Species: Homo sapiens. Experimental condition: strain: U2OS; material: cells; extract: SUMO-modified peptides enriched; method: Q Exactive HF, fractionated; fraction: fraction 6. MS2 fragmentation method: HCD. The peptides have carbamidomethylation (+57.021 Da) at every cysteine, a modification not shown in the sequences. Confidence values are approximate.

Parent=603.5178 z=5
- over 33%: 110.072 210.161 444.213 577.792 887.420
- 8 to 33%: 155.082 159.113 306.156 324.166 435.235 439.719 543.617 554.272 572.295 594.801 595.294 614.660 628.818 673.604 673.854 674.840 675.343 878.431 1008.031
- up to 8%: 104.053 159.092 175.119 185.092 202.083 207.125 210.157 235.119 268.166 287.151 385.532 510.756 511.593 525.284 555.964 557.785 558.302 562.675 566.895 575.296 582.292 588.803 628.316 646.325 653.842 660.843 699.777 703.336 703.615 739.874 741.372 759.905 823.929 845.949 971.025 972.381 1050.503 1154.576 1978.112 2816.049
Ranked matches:
#1 SVHPASLDGHLPHPSLITPGLPSMHYPR (fairly high, 90%)
Protein: Autism susceptibility gene 2 protein (AUTS2, Q8WXX7)
Protein positions: 1169-1196
Order taken from the database: S1-H3, P4-L11, P12-H13, P14-S15, P19-L21, P22-S23, Y26-P27
Ion assignments:
- y7, 887.42
- y10(2+), 577.79
- y7(2+), 444.21
- H immonium, 110.07
- b3, 324.17
- b13(2+)+i, 675.34
- b13(2+), 674.84
- b3-H2O, 306.16
- a2, 159.11
- y4, 572.30
- internal PG, 155.08
- y3, 435.24
- internal PS, 185.09
- y10, 1154.58
- M immonium, 104.05
- y1, 175.12
- y5(3+), 235.12
- y15(3+), 555.96
- y11(2+), 628.32
- b15(3+), 511.59
- y5, 703.34
- internal PGL, 268.17
- b11(2+), 557.79
- y10(3+), 385.53